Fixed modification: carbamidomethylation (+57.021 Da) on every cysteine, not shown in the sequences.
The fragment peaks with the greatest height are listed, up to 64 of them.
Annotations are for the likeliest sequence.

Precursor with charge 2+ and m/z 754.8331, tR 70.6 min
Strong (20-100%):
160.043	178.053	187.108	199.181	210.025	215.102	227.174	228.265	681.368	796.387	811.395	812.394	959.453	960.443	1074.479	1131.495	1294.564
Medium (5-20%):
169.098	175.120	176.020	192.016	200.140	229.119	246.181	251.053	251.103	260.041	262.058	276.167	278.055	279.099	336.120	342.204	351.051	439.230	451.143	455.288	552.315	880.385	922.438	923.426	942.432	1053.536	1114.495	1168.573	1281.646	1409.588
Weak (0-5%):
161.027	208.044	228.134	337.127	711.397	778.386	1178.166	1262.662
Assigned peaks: y1 at 175.12 | y2 at 276.17 | y3 at 439.23 | y4 at 552.32 | y5 at 681.37 | y6 at 796.39 | y7 at 959.45 | y8 at 1074.48 | y9 at 1131.50 | y10 at 1294.56 | y11 at 1409.59 | b2 at 215.10 | y6-H2O at 778.39 | y7-NH3 at 942.43 | a2 at 187.11 | int DYG at 336.12
ID: VDYGDYDELYTR - 0.99
Theoretical neutral mass: 1507.6467 Da
Share of listed intensity explained: 38%
Backbone bonds with an ion: 11 of 11
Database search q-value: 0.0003
Neutral mass: 1507.652 Da

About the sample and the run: Species: Temnothorax nylanderi. Enzyme: trypsin. Measured on Q Exactive HF (HCD).